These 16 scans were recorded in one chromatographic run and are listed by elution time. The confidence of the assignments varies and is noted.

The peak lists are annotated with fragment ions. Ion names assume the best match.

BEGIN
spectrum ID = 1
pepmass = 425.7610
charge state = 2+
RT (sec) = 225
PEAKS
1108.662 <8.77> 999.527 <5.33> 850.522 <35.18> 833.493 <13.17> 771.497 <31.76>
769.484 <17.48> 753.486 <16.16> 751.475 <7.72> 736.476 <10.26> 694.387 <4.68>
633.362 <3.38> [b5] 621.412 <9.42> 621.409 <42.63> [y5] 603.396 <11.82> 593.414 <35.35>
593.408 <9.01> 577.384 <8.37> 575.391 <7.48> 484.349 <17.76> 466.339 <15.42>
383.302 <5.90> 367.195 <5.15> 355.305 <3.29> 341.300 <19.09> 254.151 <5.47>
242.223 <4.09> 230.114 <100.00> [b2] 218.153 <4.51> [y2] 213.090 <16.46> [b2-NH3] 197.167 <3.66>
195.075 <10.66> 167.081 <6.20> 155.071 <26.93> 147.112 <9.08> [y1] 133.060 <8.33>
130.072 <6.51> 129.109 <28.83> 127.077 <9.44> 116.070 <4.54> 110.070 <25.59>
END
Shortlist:
1. TQKFKAK, favoured

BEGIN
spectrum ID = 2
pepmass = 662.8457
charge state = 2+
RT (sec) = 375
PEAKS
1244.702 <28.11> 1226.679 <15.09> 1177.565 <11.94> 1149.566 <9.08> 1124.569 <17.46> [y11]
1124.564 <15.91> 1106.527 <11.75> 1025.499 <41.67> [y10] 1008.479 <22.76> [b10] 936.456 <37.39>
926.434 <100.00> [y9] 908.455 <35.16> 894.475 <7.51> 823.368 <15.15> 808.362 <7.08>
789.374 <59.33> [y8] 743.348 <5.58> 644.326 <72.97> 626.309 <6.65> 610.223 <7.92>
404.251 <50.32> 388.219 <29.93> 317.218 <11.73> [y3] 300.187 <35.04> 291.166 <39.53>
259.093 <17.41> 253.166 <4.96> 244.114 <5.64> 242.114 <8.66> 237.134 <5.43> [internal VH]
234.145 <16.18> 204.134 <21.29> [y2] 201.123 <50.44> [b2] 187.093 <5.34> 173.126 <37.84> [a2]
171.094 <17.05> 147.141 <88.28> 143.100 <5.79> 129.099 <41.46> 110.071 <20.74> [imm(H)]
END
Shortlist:
1. TVVVHGGQDDLGK, secure
Modified residues: none
Calculated monoisotopic mass: 1323.6783 Da
Precursor mass error: -1.1 ppm

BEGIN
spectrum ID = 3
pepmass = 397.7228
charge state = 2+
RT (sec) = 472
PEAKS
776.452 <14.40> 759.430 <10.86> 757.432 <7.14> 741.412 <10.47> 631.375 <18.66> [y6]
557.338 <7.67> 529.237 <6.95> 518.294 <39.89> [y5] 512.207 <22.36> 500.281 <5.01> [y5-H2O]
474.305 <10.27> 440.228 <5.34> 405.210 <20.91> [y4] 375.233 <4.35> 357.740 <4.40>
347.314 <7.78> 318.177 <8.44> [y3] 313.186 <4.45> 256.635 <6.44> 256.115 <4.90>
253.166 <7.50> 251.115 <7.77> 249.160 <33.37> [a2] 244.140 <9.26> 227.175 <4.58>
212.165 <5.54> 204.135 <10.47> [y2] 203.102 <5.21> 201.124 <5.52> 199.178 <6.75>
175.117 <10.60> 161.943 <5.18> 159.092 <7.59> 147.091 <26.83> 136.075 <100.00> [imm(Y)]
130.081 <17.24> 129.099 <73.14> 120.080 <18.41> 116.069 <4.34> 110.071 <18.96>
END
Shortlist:
1. YLLSNGK, secure
Modified residues: none
Calculated monoisotopic mass: 793.4334 Da
Precursor mass error: -3.0 ppm

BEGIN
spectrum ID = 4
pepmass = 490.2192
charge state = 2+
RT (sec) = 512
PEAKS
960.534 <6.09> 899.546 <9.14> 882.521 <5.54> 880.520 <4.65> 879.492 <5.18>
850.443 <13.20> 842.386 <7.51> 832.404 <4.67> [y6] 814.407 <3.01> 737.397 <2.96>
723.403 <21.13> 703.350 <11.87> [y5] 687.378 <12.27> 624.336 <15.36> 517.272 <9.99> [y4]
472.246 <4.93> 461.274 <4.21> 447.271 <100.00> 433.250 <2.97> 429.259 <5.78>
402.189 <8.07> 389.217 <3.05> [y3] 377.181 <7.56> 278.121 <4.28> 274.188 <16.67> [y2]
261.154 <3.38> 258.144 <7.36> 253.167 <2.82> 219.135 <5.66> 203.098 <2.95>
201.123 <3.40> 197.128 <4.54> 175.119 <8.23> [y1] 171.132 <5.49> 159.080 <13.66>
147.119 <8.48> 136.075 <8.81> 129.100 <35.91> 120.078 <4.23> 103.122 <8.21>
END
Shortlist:
1. M(ox)EWQDVR, probable
Modified residues: oxidation on M1
Calculated monoisotopic mass: 978.4229 Da
Precursor mass error: +0.9 ppm

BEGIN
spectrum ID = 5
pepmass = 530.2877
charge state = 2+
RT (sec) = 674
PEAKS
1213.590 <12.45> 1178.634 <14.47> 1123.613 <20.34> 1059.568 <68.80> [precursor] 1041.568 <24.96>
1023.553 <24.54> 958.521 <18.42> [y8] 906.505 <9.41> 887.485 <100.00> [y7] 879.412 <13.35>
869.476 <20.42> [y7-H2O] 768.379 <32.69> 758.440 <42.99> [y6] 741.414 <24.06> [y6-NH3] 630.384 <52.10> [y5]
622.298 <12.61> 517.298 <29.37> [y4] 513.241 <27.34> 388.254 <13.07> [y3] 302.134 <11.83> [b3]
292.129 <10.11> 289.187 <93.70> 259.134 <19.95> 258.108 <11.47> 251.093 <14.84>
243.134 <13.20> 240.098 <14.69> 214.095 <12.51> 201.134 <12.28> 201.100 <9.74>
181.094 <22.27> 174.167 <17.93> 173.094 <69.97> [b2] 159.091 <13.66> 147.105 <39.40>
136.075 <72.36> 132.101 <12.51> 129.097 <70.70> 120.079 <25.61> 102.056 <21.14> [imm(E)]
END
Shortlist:
1. TAEQLEQLK, secure
Modified residues: none
Calculated monoisotopic mass: 1058.5608 Da
Precursor mass error: +0.1 ppm

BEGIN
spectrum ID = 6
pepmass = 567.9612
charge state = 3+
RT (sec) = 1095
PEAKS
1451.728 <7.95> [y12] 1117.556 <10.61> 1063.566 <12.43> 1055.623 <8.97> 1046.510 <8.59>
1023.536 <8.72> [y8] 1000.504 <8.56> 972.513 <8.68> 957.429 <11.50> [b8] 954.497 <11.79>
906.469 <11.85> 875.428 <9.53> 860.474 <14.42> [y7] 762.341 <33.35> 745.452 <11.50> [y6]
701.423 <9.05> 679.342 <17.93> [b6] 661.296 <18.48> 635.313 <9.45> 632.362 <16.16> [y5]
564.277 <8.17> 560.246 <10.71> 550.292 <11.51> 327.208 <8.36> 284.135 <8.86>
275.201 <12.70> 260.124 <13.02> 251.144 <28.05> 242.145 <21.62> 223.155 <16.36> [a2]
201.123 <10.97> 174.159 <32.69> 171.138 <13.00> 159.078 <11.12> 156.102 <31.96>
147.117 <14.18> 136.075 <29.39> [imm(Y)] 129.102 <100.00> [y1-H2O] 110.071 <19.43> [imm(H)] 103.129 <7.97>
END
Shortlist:
1. HLPTTEYDIEIDKK, probable
Modified residues: none
Calculated monoisotopic mass: 1700.8621 Da
Precursor mass error: -0.2 ppm

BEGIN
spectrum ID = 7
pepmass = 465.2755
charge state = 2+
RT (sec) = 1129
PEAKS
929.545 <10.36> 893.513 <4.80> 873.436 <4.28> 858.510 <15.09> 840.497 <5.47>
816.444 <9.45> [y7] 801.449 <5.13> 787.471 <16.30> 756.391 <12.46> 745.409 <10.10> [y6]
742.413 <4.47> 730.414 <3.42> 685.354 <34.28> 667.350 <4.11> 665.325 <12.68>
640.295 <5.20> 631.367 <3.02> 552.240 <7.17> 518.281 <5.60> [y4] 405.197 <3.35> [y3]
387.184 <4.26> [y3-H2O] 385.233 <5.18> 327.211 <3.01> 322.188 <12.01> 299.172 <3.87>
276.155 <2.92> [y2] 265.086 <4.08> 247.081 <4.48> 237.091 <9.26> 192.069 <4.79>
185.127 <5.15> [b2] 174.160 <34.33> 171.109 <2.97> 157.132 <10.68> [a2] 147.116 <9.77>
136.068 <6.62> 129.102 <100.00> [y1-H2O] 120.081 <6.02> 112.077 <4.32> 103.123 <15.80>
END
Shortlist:
1. IARAIEEK, probable
Modified residues: none
Calculated monoisotopic mass: 928.5342 Da
Precursor mass error: +2.4 ppm

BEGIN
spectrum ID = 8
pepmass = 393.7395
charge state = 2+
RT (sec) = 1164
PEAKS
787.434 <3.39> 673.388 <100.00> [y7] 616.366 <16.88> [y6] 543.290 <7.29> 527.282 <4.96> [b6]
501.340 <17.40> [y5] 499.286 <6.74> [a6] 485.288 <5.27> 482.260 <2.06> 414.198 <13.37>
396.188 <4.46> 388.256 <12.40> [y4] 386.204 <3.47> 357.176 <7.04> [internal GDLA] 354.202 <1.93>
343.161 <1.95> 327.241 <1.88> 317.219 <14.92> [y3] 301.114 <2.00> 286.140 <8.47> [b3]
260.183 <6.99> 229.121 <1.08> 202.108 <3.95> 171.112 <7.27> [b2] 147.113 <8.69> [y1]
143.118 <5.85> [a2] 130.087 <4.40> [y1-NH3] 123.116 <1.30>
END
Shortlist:
1. IGDLAGIK, secure
Modified residues: none
Calculated monoisotopic mass: 785.4647 Da
Precursor mass error: -0.3 ppm

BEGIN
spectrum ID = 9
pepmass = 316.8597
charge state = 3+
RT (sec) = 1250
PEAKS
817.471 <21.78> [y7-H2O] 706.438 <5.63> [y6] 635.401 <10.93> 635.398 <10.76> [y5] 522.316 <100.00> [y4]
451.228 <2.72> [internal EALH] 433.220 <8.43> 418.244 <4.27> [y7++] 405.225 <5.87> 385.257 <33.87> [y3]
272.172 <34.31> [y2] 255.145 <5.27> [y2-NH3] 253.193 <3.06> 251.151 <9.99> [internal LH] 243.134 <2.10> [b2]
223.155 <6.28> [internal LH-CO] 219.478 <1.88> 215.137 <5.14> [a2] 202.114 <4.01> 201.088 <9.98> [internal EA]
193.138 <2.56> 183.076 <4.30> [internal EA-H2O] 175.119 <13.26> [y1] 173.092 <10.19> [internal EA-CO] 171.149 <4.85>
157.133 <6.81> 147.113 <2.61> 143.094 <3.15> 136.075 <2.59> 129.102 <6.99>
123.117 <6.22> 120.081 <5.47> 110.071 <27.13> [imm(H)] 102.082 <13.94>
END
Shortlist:
1. IEALHLPR, secure
Modified residues: none
Calculated monoisotopic mass: 947.5553 Da
Precursor mass error: +2.1 ppm

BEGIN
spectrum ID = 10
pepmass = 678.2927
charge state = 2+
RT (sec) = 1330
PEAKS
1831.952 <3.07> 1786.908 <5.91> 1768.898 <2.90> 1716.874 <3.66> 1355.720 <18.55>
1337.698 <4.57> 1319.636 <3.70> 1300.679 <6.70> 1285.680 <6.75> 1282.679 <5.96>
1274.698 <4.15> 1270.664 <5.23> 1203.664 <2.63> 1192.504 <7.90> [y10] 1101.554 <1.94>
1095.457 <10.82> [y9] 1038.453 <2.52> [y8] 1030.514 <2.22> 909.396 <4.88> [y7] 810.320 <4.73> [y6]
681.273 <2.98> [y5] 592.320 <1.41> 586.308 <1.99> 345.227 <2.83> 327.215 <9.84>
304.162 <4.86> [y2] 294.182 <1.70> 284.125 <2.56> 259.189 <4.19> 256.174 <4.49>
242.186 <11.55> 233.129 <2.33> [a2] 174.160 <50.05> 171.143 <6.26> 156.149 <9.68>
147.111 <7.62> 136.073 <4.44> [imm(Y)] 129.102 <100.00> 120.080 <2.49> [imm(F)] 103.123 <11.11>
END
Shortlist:
1. YPGEVEFDDER, probable
Modified residues: none
Calculated monoisotopic mass: 1354.5677 Da
Precursor mass error: +2.3 ppm

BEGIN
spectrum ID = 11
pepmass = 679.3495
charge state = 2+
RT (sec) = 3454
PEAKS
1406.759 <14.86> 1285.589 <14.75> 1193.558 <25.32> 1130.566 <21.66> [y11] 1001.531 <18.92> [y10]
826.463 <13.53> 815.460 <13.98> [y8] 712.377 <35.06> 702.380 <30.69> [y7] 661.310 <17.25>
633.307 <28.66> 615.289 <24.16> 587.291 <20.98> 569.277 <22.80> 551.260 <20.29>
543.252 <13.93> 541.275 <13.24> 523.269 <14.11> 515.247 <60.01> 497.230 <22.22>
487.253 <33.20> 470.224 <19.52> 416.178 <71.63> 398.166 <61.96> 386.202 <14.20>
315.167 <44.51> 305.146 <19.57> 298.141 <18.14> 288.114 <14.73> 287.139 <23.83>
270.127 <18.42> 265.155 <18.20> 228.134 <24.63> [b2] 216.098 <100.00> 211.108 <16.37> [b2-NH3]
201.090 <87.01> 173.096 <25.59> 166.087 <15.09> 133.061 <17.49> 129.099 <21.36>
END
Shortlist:
1. NLEDAIAALENGK, probable
Modified residues: none
Calculated monoisotopic mass: 1356.6885 Da
Precursor mass error: -3.0 ppm

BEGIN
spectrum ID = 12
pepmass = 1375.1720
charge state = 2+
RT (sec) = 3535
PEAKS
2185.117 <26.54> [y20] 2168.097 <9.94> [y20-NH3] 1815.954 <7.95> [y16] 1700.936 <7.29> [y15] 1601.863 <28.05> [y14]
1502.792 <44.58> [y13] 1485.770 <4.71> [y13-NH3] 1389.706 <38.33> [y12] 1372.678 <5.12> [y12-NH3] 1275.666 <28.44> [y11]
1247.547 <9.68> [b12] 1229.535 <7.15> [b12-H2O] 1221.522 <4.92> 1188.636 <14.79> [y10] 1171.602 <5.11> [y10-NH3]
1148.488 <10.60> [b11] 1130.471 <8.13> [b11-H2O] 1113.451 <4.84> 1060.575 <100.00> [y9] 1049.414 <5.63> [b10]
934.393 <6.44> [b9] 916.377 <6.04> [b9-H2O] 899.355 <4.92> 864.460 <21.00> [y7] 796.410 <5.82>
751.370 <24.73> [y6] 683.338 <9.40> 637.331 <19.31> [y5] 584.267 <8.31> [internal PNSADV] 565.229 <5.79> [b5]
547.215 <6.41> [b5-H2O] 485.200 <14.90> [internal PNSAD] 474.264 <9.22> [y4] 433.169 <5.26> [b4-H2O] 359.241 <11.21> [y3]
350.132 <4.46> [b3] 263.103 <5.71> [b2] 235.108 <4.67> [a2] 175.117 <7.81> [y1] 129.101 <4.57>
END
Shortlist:
1. DFSTNPNSADVVLNSQPVLNYDALR, secure
Modified residues: none
Calculated monoisotopic mass: 2748.3355 Da
Precursor mass error: -2.2 ppm

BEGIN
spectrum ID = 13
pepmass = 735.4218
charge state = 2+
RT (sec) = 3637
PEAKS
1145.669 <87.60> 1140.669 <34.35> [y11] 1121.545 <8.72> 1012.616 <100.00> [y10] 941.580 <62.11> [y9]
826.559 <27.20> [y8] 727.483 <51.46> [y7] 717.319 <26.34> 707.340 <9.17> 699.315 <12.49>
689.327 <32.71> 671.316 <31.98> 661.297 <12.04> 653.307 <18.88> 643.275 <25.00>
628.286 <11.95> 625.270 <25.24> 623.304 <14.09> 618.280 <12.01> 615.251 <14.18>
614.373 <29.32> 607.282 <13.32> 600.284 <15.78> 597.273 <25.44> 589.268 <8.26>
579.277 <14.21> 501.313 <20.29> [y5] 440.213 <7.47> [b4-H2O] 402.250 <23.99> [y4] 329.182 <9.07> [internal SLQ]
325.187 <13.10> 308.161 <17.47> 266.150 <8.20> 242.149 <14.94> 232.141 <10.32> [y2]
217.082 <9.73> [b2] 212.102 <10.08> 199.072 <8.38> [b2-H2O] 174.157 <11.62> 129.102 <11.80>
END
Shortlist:
1. ESLQADVLLVAVGR, secure
Modified residues: none
Calculated monoisotopic mass: 1468.8249 Da
Precursor mass error: +2.8 ppm

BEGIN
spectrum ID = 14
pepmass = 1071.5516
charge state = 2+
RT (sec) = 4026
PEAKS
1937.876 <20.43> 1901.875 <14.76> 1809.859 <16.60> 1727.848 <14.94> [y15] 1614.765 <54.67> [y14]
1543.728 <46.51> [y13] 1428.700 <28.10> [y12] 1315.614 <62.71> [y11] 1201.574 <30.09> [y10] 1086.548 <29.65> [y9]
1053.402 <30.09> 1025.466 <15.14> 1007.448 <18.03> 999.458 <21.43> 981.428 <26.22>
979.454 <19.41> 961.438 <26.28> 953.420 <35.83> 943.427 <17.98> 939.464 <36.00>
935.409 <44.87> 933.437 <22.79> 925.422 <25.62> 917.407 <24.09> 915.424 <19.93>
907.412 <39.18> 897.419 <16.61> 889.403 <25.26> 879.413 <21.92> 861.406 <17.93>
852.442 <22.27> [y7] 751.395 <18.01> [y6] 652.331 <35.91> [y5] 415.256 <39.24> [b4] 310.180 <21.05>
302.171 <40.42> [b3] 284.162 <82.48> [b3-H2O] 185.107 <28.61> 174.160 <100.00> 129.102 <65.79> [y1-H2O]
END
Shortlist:
1. TTVLLADINDFSTVNDIYK, secure
Modified residues: none
Calculated monoisotopic mass: 2141.0892 Da
Precursor mass error: -0.3 ppm

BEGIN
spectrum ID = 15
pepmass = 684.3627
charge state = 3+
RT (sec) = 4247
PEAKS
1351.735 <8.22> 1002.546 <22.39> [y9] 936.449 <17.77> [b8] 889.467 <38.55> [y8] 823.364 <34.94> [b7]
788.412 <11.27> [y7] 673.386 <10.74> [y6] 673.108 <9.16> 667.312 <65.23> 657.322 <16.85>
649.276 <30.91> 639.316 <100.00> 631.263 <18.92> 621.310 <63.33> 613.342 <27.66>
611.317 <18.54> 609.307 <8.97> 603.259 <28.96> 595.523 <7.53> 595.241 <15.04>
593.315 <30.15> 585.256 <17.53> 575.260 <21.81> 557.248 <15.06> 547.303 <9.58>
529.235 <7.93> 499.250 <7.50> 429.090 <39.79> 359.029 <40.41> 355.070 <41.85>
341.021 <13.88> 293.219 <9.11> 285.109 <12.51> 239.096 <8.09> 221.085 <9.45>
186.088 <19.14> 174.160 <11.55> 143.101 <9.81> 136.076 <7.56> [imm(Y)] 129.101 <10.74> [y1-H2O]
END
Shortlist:
1. YM(ox)GQVLDILLTDNEGIIK, probable
Modified residues: oxidation on M2
Calculated monoisotopic mass: 2050.0656 Da
Precursor mass error: +0.3 ppm

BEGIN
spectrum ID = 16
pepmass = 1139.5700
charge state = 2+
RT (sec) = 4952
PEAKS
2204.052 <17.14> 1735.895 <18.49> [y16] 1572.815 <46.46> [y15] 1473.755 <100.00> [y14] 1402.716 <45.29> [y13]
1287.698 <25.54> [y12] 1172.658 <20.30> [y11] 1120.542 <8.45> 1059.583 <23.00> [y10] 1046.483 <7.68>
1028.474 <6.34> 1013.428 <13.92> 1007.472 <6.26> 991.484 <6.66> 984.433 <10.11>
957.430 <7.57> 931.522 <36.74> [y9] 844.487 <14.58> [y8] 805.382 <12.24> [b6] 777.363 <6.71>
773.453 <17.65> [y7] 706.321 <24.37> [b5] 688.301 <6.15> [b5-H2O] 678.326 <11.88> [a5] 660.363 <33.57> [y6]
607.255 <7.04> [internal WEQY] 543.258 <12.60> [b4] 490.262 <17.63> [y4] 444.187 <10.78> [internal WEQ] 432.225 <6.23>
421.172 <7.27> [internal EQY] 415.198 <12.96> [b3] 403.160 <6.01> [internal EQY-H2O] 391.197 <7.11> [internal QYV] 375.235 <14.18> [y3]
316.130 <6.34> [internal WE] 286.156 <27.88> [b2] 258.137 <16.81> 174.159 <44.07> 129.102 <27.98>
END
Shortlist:
1. VWEQYVADDLQSALGLDSLR, secure
Modified residues: none
Calculated monoisotopic mass: 2277.1277 Da
Precursor mass error: -1.0 ppm

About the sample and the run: Digestion enzyme: trypsin.